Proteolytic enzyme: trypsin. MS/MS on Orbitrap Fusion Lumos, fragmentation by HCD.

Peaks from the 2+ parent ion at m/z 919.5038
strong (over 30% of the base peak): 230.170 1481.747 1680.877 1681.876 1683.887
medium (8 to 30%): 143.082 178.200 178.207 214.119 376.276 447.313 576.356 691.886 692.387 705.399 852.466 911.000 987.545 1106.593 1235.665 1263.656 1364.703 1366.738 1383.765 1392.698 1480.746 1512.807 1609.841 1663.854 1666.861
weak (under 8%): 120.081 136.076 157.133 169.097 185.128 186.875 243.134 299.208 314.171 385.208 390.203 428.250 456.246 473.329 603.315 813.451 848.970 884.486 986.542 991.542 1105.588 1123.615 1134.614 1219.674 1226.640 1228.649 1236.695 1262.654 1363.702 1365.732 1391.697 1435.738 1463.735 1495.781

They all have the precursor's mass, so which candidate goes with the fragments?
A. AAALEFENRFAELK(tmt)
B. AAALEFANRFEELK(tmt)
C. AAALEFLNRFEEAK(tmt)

C.

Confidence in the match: near certain
Peak annotations: 376.28 y1, 447.31 y2, 576.36 y3, 705.40 y4, 852.47 y5, 691.89 y9 2+, 143.08 b2, 214.12 b3, 456.25 b5, 603.32 b6, 986.54 b9, 1262.65 b11, 1391.70 b12, 991.54 y6-NH3, 1105.59 y7-NH3, 1365.73 y9-NH3, 428.25 a5, 1363.70 a12, 911.00 p-NH3 2+, 314.17 internal-ALE, 385.21 internal-AALE, 390.20 internal-LEF, 120.08 immonium F, 230.17 intact tag